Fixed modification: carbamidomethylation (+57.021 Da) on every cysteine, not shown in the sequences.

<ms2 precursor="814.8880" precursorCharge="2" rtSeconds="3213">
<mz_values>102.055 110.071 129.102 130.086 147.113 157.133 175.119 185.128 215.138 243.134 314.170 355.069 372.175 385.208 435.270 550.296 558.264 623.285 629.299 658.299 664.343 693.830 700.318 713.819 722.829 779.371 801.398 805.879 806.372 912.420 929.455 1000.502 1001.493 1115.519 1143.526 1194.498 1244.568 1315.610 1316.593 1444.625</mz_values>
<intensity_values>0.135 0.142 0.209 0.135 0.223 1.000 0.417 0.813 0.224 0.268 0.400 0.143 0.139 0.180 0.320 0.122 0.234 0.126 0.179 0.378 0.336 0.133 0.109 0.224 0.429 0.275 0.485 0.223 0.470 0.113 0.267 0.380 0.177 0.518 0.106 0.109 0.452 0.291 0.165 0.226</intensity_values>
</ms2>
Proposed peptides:
1. AIEAEDAQHNDFLR, 99%
Modifications: none
Mass error: +1.5 ppm
Explained intensity: 85%
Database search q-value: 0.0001
Neutral mass: 1627.761 Da
Residues the ladder does not order: F12-L13
Ion assignments: 157.133: a2; 185.128: b2; 1115.519: y9; 801.398: y6; 806.372: parent-NH3++; 1244.568: y10; 722.829: y12++; 175.119: y1; 314.170: b3; 1000.502: y8; 658.299: y11++; 664.343: y5; 435.270: y3; 1315.610: y11; 779.371: y13++; 243.134: int IE; 929.455: y7; 558.264: y9++; 1444.625: y12; 215.138: int IE-CO; 713.819: y12-H2O++; 805.879: parent-H2O++; 385.208: b4; 110.071: imm H; 102.055: imm E; 550.296: y4; 912.420: y7-NH3; 700.318: b7; 1194.498: b11

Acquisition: Sample: Marchantia polymorpha. Experimental condition: run type: fraction series; material: thallus with rhizoids; pooled conditions: Tak-1, Tak-2, Mpfer-1, Mpmri-1; extract: strong cation exchange fractionation; fraction: SCX fraction 7. The digestion used trypsin. Spectra were recorded on Q Exactive Plus using HCD fragmentation.